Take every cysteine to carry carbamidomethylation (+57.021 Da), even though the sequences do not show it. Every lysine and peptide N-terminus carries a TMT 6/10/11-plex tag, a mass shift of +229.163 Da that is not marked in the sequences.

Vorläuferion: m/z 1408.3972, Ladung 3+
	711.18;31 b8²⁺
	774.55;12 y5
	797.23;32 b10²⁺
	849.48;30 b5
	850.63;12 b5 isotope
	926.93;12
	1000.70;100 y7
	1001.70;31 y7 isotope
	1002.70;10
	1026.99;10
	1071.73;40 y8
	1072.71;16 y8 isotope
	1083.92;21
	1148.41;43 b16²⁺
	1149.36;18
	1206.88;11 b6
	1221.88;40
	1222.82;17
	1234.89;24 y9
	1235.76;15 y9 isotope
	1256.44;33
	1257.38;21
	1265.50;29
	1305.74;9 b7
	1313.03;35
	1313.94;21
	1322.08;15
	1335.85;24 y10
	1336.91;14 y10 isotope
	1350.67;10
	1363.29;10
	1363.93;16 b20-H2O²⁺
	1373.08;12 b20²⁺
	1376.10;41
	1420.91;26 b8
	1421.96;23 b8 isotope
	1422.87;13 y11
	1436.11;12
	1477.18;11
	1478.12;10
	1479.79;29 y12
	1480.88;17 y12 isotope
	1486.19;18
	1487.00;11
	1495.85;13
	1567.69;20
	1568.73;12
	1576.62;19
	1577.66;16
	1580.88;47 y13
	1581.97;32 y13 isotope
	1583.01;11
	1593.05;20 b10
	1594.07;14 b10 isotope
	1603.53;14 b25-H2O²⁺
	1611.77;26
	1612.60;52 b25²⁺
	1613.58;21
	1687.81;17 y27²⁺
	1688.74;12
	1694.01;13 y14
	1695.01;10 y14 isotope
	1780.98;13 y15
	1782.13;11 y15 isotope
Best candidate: MFIIDKVDGDVCSLN(+0.98)EFSITGSTYAPEGEVLK
P(correct): 55%
Runners-up: -
Neutral mass: 4222.170 Da

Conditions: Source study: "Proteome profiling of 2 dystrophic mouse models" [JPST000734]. Species sampled: Mus musculus. Cleaved with trypsin. Fragmentation by CID; spectra measured on Q Exactive. Expect fragment mass errors of up to 0.5 m/z.